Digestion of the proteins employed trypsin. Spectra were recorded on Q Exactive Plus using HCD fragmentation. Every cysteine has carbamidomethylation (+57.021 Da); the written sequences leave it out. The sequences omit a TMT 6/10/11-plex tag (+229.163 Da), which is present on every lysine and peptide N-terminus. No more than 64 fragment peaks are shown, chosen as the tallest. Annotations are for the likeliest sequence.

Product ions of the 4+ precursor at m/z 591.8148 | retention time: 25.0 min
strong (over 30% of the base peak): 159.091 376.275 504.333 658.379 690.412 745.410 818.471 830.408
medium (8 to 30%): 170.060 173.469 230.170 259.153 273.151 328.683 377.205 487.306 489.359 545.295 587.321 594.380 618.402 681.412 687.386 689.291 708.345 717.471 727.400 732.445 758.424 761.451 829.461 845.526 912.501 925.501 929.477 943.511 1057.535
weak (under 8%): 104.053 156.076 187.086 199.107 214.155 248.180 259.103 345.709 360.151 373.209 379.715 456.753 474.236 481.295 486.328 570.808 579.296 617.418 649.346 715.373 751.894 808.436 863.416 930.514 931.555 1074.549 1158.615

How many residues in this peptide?
18 residues in total.

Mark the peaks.
104.053,M immonium
159.091,W immonium
199.107,int PT
230.170,whole tag
259.103,int SGN
345.709,y3++
360.151,int TSGN
376.275,y1
377.205,b1
481.295,b3-CH4SO
487.306,y2-NH3
504.333,y2
545.295,b3
594.380,b4-CH4SO
658.379,b4
681.412,b5-CH4SO
690.412,y3
727.400,b5-H2O
745.410,b5
761.451,y4
818.471,y5
925.501,b7-H2O
931.555,y6
943.511,b7
1074.549,b8

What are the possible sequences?
M(+15.99)PALSPTMTSGNIGAWQK, very high, 99%

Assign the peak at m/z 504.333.
The ion y2 gives the peak at m/z 504.333; it corresponds to the last 2 residues (QK), charge 1+.